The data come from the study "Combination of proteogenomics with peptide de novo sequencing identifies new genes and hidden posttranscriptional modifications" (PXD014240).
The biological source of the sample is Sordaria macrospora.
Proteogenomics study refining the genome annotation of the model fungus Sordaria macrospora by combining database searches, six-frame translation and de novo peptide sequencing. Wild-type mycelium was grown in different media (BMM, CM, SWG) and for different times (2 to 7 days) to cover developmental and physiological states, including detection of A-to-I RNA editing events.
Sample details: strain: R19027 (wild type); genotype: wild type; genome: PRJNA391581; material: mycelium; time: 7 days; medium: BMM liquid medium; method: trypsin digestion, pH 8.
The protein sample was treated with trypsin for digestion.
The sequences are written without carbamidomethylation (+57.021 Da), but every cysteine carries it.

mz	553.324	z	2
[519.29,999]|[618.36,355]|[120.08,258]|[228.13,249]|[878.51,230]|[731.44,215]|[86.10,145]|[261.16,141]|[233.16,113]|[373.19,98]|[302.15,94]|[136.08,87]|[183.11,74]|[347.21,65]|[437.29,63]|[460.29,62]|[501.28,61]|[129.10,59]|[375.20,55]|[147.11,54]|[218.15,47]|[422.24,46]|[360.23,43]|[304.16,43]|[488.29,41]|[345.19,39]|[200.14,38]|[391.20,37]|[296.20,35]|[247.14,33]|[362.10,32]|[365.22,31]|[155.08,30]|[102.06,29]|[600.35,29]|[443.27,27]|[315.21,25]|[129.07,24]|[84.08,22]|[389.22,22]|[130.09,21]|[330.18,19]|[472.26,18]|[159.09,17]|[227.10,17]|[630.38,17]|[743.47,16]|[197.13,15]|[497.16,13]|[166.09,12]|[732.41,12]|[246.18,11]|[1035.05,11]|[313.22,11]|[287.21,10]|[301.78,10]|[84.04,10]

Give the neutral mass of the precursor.
In daltons, 1104.633, from (m/z − 1.00728) × 2.

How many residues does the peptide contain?
Residues: 9.

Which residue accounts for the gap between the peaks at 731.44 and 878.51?
Measured gap 147.07 versus residue mass 147.07: a match to phenylalanine (F).

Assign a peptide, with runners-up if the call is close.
{"LNFIDTRVK": 0.98}

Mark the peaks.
{"84.08": "immonium K-NH3", "86.10": "immonium L/I", "120.08": "immonium F", "129.10": "y1-H2O", "130.09": "y1-NH3", "147.11": "y1", "200.14": "a2", "228.13": "b2", "233.16": "internal FI-CO", "246.18": "y2", "261.16": "internal FI", "347.21": "a3", "373.19": "internal DTR", "375.20": "b3", "460.29": "a4", "488.29": "b4", "600.35": "y5-H2O", "618.36": "y5", "731.44": "y6", "878.51": "y7"}

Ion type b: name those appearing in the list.
b2, b3 and b4.

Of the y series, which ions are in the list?
y1, y2, y5, y6 and y7.

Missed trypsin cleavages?
The count is 1, after R7.